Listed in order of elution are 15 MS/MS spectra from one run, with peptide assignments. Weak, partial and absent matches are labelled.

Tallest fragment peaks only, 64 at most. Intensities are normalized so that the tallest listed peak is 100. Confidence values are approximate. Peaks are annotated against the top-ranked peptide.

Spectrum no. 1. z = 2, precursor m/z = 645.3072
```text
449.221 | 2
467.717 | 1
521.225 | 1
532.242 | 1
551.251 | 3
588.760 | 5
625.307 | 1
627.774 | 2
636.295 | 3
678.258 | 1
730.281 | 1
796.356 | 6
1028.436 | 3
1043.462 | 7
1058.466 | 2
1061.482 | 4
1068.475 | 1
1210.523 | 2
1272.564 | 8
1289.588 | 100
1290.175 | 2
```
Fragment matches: 796.36 -> y8; 1061.48 -> y10; 588.76 -> y11++; 551.25 -> b5; 1043.46 -> y10-H2O; 636.30 -> p-H2O++; 1289.59 -> p
Rank 1: LDQHGNGNSYGK
Certainty: probable, 90%
Monoisotopic mass: 1288.5796 Da; Matched intensity: 82%; Bond coverage: 4 of 11; Source protein: Iron complex outermembrane recepter protein (SAMN05444388_105210, A0A1M5P2F0); Location: 315-326

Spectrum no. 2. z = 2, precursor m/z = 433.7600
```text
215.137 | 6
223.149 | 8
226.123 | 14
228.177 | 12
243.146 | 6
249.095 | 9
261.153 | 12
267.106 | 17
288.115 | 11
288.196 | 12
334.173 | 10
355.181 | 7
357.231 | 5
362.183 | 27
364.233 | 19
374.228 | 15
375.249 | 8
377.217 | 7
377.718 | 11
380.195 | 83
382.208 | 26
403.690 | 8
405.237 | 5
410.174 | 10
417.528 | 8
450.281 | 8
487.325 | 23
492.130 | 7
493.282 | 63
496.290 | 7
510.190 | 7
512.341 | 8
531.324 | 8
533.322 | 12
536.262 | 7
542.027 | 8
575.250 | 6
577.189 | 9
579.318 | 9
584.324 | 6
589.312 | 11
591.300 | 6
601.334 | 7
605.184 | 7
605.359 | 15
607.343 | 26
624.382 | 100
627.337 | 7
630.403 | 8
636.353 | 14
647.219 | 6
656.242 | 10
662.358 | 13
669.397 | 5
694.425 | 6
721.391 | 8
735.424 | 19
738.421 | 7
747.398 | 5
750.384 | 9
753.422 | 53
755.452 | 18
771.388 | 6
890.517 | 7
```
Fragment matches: 261.15 -> y2; 487.33 -> y4; 624.38 -> y5; 753.42 -> y6; 377.22 -> y6++; 380.20 -> b3; 493.28 -> b4; 243.15 -> y2-H2O; 735.42 -> y6-H2O; 362.18 -> b3-H2O; 215.14 -> a2; 364.23 -> int. HII
Rank 1: IEHIINK
Certainty: probable, 95%
Monoisotopic mass: 865.5022 Da; Matched intensity: 46%; Bond coverage: 5 of 6

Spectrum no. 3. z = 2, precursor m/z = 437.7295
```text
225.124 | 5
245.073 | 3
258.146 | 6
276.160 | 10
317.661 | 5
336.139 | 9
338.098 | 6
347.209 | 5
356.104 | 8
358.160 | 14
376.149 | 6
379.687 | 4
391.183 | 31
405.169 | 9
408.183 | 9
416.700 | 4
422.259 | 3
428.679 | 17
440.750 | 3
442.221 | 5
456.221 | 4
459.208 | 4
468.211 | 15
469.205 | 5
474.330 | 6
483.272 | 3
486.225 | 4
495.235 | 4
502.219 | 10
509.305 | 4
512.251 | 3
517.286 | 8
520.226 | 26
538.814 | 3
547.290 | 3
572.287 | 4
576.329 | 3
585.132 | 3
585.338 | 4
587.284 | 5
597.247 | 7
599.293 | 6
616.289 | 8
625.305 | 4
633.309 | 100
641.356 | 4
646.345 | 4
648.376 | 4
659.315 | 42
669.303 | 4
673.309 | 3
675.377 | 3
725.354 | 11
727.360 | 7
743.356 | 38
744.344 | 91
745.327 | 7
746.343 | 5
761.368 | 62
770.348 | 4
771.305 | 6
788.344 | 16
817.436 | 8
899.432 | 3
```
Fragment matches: 391.18 -> y3; 520.23 -> y4; 633.31 -> y5; 761.37 -> y6; 258.15 -> y2-H2O; 502.22 -> y4-H2O; 616.29 -> y5-NH3; 743.36 -> y6-H2O; 744.34 -> y6-NH3; 225.12 -> b2-NH3; 358.16 -> int. LED
Rank 1: IQLEDEK
Certainty: secure, 99%
Monoisotopic mass: 873.4444 Da; Matched intensity: 53%; Bond coverage: 4 of 6; Source protein: Cobalt-zinc-cadmium resistance protein CzcA (SAMN05444388_10749, A0A1M5QJB6); Location: 722-728

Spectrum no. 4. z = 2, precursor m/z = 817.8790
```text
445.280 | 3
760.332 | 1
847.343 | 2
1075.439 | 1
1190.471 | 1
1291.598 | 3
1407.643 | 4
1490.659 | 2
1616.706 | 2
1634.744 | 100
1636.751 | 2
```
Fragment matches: 445.28 -> y4; 1291.60 -> y10; 1075.44 -> b8; 1190.47 -> b9; 1634.74 -> p
Rank 1: IDDWEMREDVQAK
Certainty: probable, 90%
Monoisotopic mass: 1633.7406 Da; Matched intensity: 90%; Bond coverage: 3 of 12; Source protein: Enoyl-[acyl-carrier-protein] reductase [NADH] (fabV, A5FE91); Location: 331-343

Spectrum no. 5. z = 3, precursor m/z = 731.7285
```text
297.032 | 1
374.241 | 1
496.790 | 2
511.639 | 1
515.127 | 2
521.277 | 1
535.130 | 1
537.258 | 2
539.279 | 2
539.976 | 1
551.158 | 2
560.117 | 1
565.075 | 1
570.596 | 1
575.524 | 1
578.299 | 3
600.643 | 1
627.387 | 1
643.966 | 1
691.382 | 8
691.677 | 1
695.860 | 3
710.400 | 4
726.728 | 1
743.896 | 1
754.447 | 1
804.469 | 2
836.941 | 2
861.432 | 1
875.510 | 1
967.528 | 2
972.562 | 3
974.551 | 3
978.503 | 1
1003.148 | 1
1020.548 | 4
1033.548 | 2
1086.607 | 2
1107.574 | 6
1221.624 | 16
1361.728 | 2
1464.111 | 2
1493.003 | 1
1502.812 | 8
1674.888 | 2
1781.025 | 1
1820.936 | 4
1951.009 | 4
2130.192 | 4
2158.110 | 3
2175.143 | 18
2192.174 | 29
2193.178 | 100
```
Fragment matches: 374.24 -> y3; 521.28 -> y4; 578.30 -> y5; 691.38 -> y6; 804.47 -> y7; 875.51 -> y8; 972.56 -> y9; 1086.61 -> y10; 754.45 -> b7; 1020.55 -> b9; 1107.57 -> b10; 1221.62 -> b11; 1502.81 -> b14; 627.39 -> y6-CH4SO; 710.40 -> p-CH4SO+++; 2193.18 -> p
Rank 1: KLGQVVEHESNPAILGM(+15.99)INK
Certainty: secure, 99%
Monoisotopic mass: 2192.1623 Da; Matched intensity: 60%; Bond coverage: 10 of 19; Source protein: Large ribosomal subunit protein uL30 (rpmD, A5FN03); Location: 30-49

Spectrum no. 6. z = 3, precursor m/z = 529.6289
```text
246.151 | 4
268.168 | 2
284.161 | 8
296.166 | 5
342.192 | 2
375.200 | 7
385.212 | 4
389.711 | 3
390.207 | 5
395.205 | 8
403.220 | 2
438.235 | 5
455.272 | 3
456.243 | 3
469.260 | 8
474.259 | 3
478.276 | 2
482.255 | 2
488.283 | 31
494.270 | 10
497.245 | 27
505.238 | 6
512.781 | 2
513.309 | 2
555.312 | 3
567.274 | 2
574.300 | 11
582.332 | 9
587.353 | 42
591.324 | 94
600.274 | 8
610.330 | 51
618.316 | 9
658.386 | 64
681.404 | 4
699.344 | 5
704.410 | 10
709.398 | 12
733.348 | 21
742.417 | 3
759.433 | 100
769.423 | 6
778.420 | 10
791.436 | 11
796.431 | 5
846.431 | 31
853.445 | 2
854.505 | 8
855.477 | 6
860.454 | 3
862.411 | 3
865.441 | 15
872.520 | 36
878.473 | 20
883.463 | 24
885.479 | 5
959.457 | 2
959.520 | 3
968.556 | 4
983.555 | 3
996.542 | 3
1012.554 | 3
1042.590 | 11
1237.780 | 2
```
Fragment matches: 395.21 -> y3; 494.27 -> y4; 591.32 -> y5; 296.17 -> y5++; 704.41 -> y6; 791.44 -> y7; 878.47 -> y8; 497.25 -> b4; 610.33 -> b5; 709.40 -> b6; 796.43 -> b7; 883.46 -> b8; 996.54 -> b9; 574.30 -> y5-NH3; 860.45 -> y8-H2O; 778.42 -> b7-H2O; 389.71 -> b7-H2O++; 390.21 -> b7-NH3++; 582.33 -> a5; 681.40 -> a6; 968.56 -> a9
Rank 1: RNPEIVSSLPVGYR
Certainty: secure, 99%
Monoisotopic mass: 1585.8576 Da; Matched intensity: 40%; Bond coverage: 8 of 13; Source protein: Amino acid/amide ABC transporter substrate-binding protein, HAAT family (SAMN05444388_105126, A0A1M5NUA1); Location: 190-203

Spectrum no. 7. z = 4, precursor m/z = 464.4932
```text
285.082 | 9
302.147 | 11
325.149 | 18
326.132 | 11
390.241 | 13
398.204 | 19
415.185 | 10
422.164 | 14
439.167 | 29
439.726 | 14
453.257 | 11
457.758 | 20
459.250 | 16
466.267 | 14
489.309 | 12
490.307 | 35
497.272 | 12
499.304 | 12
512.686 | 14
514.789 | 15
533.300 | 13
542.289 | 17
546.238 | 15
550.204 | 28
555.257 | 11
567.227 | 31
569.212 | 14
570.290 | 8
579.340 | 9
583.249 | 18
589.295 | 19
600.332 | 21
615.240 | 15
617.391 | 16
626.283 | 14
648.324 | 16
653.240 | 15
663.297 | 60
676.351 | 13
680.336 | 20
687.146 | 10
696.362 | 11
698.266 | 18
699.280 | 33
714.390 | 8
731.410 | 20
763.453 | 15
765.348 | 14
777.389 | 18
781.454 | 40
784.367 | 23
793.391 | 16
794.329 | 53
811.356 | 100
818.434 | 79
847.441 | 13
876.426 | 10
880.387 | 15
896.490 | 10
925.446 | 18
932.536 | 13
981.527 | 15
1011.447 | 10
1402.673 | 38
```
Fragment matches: 390.24 -> y3; 489.31 -> y4; 731.41 -> y6; 818.43 -> y7; 466.27 -> y8++; 579.34 -> y10++; 583.25 -> b4; 698.27 -> b5; 811.36 -> b6; 570.29 -> b14+++; 600.33 -> y5-NH3; 714.39 -> y6-NH3; 457.76 -> y8-NH3++; 794.33 -> b6-NH3; 555.26 -> a4
Rank 1: MQHWDILLSNQVDKK
Certainty: secure, 99%
Monoisotopic mass: 1853.9458 Da; Matched intensity: 32%; Bond coverage: 9 of 14; Source protein: ABC transporter related (Fjoh_2622, A5FGL8); Location: 1-15

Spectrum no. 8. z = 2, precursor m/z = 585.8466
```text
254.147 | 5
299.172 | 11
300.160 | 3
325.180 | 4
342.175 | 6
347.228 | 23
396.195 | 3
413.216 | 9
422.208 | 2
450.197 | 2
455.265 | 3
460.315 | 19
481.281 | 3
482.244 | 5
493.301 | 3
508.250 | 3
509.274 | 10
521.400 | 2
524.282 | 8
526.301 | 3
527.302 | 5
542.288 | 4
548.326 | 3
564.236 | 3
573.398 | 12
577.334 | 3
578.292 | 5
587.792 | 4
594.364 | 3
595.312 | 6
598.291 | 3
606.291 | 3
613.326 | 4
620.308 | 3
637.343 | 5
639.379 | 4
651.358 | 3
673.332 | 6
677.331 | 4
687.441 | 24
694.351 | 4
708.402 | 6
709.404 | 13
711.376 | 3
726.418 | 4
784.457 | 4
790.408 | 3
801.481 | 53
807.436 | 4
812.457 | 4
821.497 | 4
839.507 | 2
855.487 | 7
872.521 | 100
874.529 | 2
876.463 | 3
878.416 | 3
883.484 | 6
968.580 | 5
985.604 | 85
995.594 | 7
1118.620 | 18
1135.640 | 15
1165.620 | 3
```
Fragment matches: 347.23 -> y3; 460.32 -> y4; 573.40 -> y5; 687.44 -> y6; 801.48 -> y7; 872.52 -> y8; 985.60 -> y9; 493.30 -> y9++; 299.17 -> b3; 598.29 -> b6; 711.38 -> b7; 784.46 -> y7-NH3; 855.49 -> y8-NH3; 968.58 -> y9-NH3; 548.33 -> y10-H2O++; 694.35 -> b7-NH3; 807.44 -> b8-NH3; 577.33 -> p-NH3++; 342.18 -> int. NNL; 413.22 -> int. LANN
Rank 1: GQLANNLISIK
Certainty: secure, 99%
Monoisotopic mass: 1169.6768 Da; Matched intensity: 64%; Bond coverage: 7 of 10; Source protein: non-specific protein-tyrosine kinase (wzc, A5FN22); Location: 139-149

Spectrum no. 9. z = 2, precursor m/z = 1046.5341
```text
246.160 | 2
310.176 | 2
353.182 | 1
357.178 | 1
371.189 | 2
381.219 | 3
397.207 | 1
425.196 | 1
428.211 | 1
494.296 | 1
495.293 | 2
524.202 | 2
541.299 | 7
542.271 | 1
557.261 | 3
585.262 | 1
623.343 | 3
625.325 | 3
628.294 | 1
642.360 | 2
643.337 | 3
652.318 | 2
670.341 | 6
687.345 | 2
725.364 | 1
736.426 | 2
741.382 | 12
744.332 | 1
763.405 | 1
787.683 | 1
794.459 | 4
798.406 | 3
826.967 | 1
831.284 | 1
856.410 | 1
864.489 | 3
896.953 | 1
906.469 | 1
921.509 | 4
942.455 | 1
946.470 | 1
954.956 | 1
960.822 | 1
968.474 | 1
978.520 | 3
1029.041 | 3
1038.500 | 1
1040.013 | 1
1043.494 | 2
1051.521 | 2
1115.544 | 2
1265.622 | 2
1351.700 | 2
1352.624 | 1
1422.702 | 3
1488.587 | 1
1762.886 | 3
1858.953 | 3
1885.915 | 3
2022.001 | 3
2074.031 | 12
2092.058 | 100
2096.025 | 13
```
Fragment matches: 310.18 -> y2; 381.22 -> y3; 494.30 -> y4; 623.34 -> y5; 736.43 -> y6; 864.49 -> y8; 921.51 -> y9; 978.52 -> y10; 1351.70 -> y15; 1422.70 -> y16; 896.95 -> y19++; 428.21 -> b4; 541.30 -> b5; 670.34 -> b6; 741.38 -> b7; 798.41 -> b8; 942.46 -> b10; 1043.49 -> b11; 652.32 -> b6-H2O; 2092.06 -> p; 357.18 -> int. LDQ
Rank 1: ALDQLEAGGSTAGGAGIELAYK
Certainty: secure, 99%
Monoisotopic mass: 2091.0484 Da; Matched intensity: 63%; Bond coverage: 16 of 21; Source protein: Ca-activated chloride channel family protein (SAMN05444388_102617, A0A1M5JNH1); Location: 411-432

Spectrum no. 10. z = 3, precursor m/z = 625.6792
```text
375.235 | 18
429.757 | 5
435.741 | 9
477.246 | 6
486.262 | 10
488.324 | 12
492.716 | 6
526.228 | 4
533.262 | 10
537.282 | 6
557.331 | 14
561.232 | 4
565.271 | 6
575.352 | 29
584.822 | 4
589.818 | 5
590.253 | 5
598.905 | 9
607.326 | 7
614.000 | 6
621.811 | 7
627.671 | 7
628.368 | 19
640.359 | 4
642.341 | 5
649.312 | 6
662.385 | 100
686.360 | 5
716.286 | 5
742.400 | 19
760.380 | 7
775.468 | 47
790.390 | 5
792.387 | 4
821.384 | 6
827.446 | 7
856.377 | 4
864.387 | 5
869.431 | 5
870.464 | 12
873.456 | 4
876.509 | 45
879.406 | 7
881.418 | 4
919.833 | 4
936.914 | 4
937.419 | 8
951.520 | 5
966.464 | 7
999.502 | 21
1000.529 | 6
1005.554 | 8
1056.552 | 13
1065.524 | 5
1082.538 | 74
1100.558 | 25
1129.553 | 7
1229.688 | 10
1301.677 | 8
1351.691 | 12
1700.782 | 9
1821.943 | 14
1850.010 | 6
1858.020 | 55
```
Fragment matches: 375.24 -> y3; 488.32 -> y4; 575.35 -> y5; 662.39 -> y6; 775.47 -> y7; 876.51 -> y8; 1005.55 -> y9; 557.33 -> b5; 628.37 -> b6; 742.40 -> b7; 870.46 -> b8; 435.74 -> b8++; 999.50 -> b9; 1100.56 -> b10; 607.33 -> b11++; 429.76 -> y8-H2O++; 1301.68 -> y12-NH3; 1082.54 -> b10-H2O
Rank 1: KVSIEANQETLSSILSR
Certainty: secure, 99%
Monoisotopic mass: 1874.0109 Da; Matched intensity: 58%; Bond coverage: 10 of 16

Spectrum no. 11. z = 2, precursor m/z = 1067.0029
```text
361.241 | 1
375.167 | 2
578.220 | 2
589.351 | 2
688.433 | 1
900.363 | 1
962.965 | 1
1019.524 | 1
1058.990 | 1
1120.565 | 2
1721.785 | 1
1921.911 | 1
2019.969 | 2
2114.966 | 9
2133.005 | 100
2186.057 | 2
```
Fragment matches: 361.24 -> y3; 589.35 -> y5; 688.43 -> y6; 1019.52 -> y9; 1120.57 -> y10; 1921.91 -> y17; 375.17 -> b3; 900.36 -> b8; 578.22 -> b5-NH3; 2133.01 -> p
Rank 1: NPYYGSSMLTC(+57.02)GNVVETIK
Certainty: probable, 90%
Monoisotopic mass: 2131.9918 Da; Matched intensity: 88%; Bond coverage: 8 of 18

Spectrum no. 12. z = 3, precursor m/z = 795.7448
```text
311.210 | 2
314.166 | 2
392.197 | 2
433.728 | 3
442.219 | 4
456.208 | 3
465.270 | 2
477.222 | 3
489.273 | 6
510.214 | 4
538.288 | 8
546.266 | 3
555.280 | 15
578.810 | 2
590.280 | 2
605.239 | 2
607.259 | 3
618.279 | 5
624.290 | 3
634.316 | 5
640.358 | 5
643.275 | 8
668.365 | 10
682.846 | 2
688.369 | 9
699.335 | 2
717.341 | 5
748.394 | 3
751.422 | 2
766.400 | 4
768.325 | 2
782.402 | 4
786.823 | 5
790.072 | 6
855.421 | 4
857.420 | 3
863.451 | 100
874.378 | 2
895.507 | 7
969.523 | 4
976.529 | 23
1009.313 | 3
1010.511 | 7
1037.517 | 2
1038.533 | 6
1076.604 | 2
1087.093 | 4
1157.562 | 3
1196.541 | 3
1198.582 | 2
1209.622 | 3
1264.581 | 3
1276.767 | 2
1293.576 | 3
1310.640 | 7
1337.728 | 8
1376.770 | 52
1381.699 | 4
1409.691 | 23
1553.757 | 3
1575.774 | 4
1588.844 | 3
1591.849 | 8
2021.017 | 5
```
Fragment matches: 538.29 -> y4; 766.40 -> y6; 863.45 -> y7; 976.53 -> y8; 688.37 -> y12++; 456.21 -> b5; 555.28 -> b6; 668.37 -> b7; 782.40 -> b8; 1010.51 -> b10; 1310.64 -> b13; 1409.69 -> b14; 748.39 -> y6-H2O; 1293.58 -> b13-NH3; 1381.70 -> a14; 790.07 -> p-NH3+++; 618.28 -> int. PEVYE; 717.34 -> int. PEVYEV
Rank 1: APESAVINIDGENVIPEVYEVK
Certainty: probable, 90%
Monoisotopic mass: 2384.2111 Da; Matched intensity: 53%; Bond coverage: 10 of 21; Source protein: Glucose-6-phosphate isomerase (pgi, A5FLZ7); Location: 104-125

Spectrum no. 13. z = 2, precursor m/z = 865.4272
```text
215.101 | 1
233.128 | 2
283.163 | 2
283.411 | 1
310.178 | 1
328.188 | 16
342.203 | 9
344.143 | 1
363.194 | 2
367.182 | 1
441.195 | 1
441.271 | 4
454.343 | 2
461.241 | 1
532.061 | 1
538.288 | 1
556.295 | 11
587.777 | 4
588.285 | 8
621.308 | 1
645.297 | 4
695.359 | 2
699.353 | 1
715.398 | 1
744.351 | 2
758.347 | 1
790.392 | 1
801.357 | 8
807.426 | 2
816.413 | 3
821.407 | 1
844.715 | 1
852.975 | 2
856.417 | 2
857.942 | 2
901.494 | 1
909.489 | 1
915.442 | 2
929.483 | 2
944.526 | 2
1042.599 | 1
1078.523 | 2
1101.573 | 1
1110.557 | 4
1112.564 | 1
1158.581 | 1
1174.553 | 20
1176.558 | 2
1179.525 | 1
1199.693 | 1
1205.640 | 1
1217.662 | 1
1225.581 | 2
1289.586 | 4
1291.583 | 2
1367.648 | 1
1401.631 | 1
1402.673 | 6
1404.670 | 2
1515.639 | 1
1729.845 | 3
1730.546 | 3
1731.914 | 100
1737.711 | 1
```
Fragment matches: 363.19 -> y3; 801.36 -> y7; 1174.55 -> y10; 587.78 -> y10++; 1289.59 -> y11; 645.30 -> y11++; 1402.67 -> y12; 215.10 -> b2; 328.19 -> b3; 441.27 -> b4; 556.30 -> b5; 816.41 -> b7; 929.48 -> b8; 1367.65 -> b12; 1110.56 -> y10-CH4SO; 1225.58 -> y11-CH4SO; 310.18 -> b3-H2O; 538.29 -> b5-H2O; 856.42 -> p-H2O++; 1729.85 -> p; 342.20 -> int. ILD
Rank 1: DVILDPYLGM(+15.99)FSTSR
Certainty: secure, 99%
Monoisotopic mass: 1728.8393 Da; Matched intensity: 39%; Bond coverage: 7 of 14; Source protein: Aminopeptidase N-like protein peptidase family M1 (Fjoh_3437, A5FEB2); Location: 672-686

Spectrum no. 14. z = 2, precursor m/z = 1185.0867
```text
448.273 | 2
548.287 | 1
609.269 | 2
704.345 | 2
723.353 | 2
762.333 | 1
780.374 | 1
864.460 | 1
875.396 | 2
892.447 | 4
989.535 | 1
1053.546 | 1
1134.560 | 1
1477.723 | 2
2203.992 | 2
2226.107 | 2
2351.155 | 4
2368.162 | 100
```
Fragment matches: 448.27 -> y4; 1134.56 -> y11; 609.27 -> b5; 892.45 -> b8; 704.35 -> b6-H2O; 762.33 -> b7-NH3; 864.46 -> a8; 2368.16 -> p
Rank 1: FFAENLGILDNNTADDAVTTVK as its M+1 isotope
Certainty: uncertain, 60%

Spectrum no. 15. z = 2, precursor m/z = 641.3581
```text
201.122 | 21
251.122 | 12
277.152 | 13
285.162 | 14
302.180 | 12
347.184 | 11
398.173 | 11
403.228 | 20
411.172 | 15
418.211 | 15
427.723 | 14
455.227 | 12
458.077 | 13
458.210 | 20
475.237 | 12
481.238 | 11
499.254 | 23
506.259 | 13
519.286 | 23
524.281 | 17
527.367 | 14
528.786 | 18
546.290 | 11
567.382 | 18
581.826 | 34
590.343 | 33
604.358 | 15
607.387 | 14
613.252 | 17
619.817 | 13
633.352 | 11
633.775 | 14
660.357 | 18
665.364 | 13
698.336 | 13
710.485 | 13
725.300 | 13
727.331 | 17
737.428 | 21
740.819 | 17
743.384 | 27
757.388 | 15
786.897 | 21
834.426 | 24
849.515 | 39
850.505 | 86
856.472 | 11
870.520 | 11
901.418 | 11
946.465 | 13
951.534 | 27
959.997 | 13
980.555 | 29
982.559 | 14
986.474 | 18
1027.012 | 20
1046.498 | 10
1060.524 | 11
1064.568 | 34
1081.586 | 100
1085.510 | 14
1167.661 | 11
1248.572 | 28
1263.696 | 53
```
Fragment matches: 849.52 -> y7; 980.56 -> y8; 1081.59 -> y9; 201.12 -> b2; 546.29 -> b5; 1064.57 -> y9-NH3; 581.83 -> y10-H2O++
Rank 1: TVTMLFLSEIK
Certainty: probable, 90%
Monoisotopic mass: 1280.7050 Da; Matched intensity: 21%; Bond coverage: 4 of 10; Source protein: CarboxypepD_reg-like domain-containing protein (SAMN05444388_102348, A0A1M5J1J0); Location: 184-194

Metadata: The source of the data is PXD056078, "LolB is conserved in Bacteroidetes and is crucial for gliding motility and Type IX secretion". Species: Flavobacterium johnsoniae. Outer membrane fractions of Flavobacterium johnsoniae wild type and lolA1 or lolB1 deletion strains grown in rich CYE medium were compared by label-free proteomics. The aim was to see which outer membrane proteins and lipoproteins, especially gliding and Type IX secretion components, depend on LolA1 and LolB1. The peptides result from digestion with trypsin. Mass spectrometer used: timsTOF Pro.